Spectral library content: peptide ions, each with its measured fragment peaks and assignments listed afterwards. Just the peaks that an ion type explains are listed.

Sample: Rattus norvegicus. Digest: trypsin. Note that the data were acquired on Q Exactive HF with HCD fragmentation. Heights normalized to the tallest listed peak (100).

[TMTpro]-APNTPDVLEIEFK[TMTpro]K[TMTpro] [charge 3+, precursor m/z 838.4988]
peak_mz = 120.081, y = 19, ion = F immonium;
peak_mz = 295.140, y = 5, ion = PNT-H2O internal;
peak_mz = 305.214, y = 54, ion = tag ion;
peak_mz = 312.155, y = 17, ion = PDV internal;
peak_mz = 313.151, y = 17, ion = PNT internal;
peak_mz = 348.257, y = 43, ion = a1;
peak_mz = 376.251, y = 100, ion = b1;
peak_mz = 451.320, y = 43, ion = y1;
peak_mz = 525.231, y = 7, ion = PNTPD internal;
peak_mz = 554.283, y = 8, ion = PDVLE internal;
peak_mz = 587.348, y = 18, ion = b3;
peak_mz = 660.401, y = 7, ion = a4;
peak_mz = 688.395, y = 28, ion = b4;
peak_mz = 883.623, y = 7, ion = y2;
peak_mz = 900.475, y = 15, ion = b6;
peak_mz = 999.543, y = 6, ion = b7;
peak_mz = 1030.691, y = 7, ion = y3;
peak_mz = 1159.734, y = 6, ion = y4
Chance of being right: 99%

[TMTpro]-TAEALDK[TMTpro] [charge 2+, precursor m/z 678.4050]
peak_mz = 305.214, y = 36, ion = tag ion;
peak_mz = 378.267, y = 9, ion = a1;
peak_mz = 406.262, y = 56, ion = b1;
peak_mz = 449.304, y = 10, ion = a2;
peak_mz = 451.319, y = 56, ion = y1;
peak_mz = 459.288, y = 13, ion = b2-H2O;
peak_mz = 477.299, y = 100, ion = b2;
peak_mz = 566.346, y = 19, ion = y2;
peak_mz = 606.342, y = 31, ion = b3;
peak_mz = 750.467, y = 9, ion = y4;
peak_mz = 790.461, y = 10, ion = b5;
peak_mz = 905.490, y = 19, ion = b6;
peak_mz = 950.548, y = 7, ion = y6
Chance of being right: 95%

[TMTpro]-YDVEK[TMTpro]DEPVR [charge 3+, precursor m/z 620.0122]
peak_mz = 136.076, y = 8, ion = Y immonium;
peak_mz = 158.092, y = 11, ion = y1-NH3;
peak_mz = 169.133, y = 16, ion = PV-CO internal;
peak_mz = 175.119, y = 76, ion = y1;
peak_mz = 197.129, y = 9, ion = PV internal;
peak_mz = 257.160, y = 7, ion = y2-NH3;
peak_mz = 305.214, y = 30, ion = tag ion;
peak_mz = 354.213, y = 16, ion = y3-NH3;
peak_mz = 371.240, y = 87, ion = y3;
peak_mz = 440.282, y = 10, ion = a1;
peak_mz = 468.278, y = 12, ion = b1;
peak_mz = 482.272, y = 25, ion = y4-H2O;
peak_mz = 500.282, y = 100, ion = y4;
peak_mz = 555.309, y = 69, ion = a2;
peak_mz = 583.304, y = 33, ion = b2;
peak_mz = 638.364, y = 6, ion = y8 2+;
peak_mz = 677.378, y = 7, ion = EK[TMTpro]D internal;
peak_mz = 679.875, y = 15, ion = b6 2+;
peak_mz = 682.372, y = 11, ion = b3;
peak_mz = 744.398, y = 8, ion = b7 2+;
peak_mz = 811.417, y = 8, ion = b4
Chance of being right: 99%

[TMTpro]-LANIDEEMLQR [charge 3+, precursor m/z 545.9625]
peak_mz = 158.092, y = 10, ion = y1-NH3;
peak_mz = 175.119, y = 66, ion = y1;
peak_mz = 217.082, y = 7, ion = DE-CO internal;
peak_mz = 229.118, y = 5, ion = ID internal;
peak_mz = 242.150, y = 10, ion = LQ internal;
peak_mz = 245.077, y = 13, ion = DE internal;
peak_mz = 259.092, y = 8, ion = EE internal;
peak_mz = 286.151, y = 18, ion = y2-NH3;
peak_mz = 303.177, y = 14, ion = y2;
peak_mz = 305.214, y = 39, ion = tag ion;
peak_mz = 374.119, y = 9, ion = DEE internal;
peak_mz = 390.303, y = 33, ion = a1;
peak_mz = 399.235, y = 6, ion = y3-NH3;
peak_mz = 416.261, y = 20, ion = y3;
peak_mz = 418.298, y = 100, ion = b1;
peak_mz = 489.335, y = 43, ion = b2;
peak_mz = 575.384, y = 10, ion = a3;
peak_mz = 603.378, y = 75, ion = b3;
peak_mz = 676.344, y = 16, ion = y5;
peak_mz = 787.376, y = 7, ion = y6-H2O;
peak_mz = 805.386, y = 16, ion = y6;
peak_mz = 831.490, y = 5, ion = b5;
peak_mz = 920.413, y = 16, ion = y7
Chance of being right: 99%

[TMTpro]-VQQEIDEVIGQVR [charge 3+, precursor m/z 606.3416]
peak_mz = 158.093, y = 11, ion = y1-NH3;
peak_mz = 175.119, y = 48, ion = y1;
peak_mz = 186.087, y = 14, ion = GQ internal;
peak_mz = 201.123, y = 5, ion = ID-CO internal;
peak_mz = 217.082, y = 7, ion = DE-CO internal;
peak_mz = 229.118, y = 11, ion = ID internal;
peak_mz = 240.098, y = 15, ion = QE-H2O internal;
peak_mz = 245.077, y = 25, ion = DE internal;
peak_mz = 257.161, y = 14, ion = y2-NH3;
peak_mz = 258.108, y = 10, ion = QE internal;
peak_mz = 274.187, y = 6, ion = y2;
peak_mz = 285.156, y = 5, ion = GQV internal;
peak_mz = 299.171, y = 10, ion = IGQ internal;
peak_mz = 305.214, y = 18, ion = tag ion;
peak_mz = 344.145, y = 11, ion = DEV internal;
peak_mz = 358.161, y = 7, ion = EID internal;
peak_mz = 376.288, y = 20, ion = a1;
peak_mz = 402.246, y = 6, ion = y3;
peak_mz = 404.283, y = 100, ion = b1;
peak_mz = 442.241, y = 9, ion = y4-NH3;
peak_mz = 459.267, y = 55, ion = y4;
peak_mz = 532.341, y = 73, ion = b2;
peak_mz = 555.325, y = 6, ion = y5-NH3;
peak_mz = 572.352, y = 58, ion = y5;
peak_mz = 632.405, y = 6, ion = a3;
peak_mz = 660.400, y = 35, ion = b3;
peak_mz = 671.420, y = 26, ion = y6;
peak_mz = 761.448, y = 9, ion = a4;
peak_mz = 772.416, y = 6, ion = b4-NH3;
peak_mz = 782.452, y = 6, ion = y7-H2O;
peak_mz = 789.443, y = 48, ion = b4;
peak_mz = 800.463, y = 23, ion = y7;
peak_mz = 915.489, y = 36, ion = y8;
peak_mz = 1017.555, y = 7, ion = b6;
peak_mz = 1028.573, y = 9, ion = y9;
peak_mz = 1146.596, y = 5, ion = b7
Chance of being right: 99%

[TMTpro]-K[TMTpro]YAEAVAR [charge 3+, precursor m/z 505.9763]
peak_mz = 136.076, y = 11, ion = Y immonium;
peak_mz = 158.092, y = 27, ion = y1-NH3;
peak_mz = 175.119, y = 100, ion = y1;
peak_mz = 229.130, y = 14, ion = y2-NH3;
peak_mz = 246.156, y = 8, ion = y2;
peak_mz = 305.214, y = 32, ion = tag ion;
peak_mz = 369.263, y = 6, ion = b1 2+;
peak_mz = 416.261, y = 47, ion = y4;
peak_mz = 435.188, y = 6, ion = YAEA internal;
peak_mz = 450.794, y = 6, ion = b2 2+;
peak_mz = 486.312, y = 12, ion = b3 2+;
peak_mz = 550.833, y = 22, ion = b4 2+;
peak_mz = 586.353, y = 13, ion = b5 2+;
peak_mz = 616.343, y = 11, ion = y6;
peak_mz = 779.406, y = 12, ion = y7
Chance of being right: 99%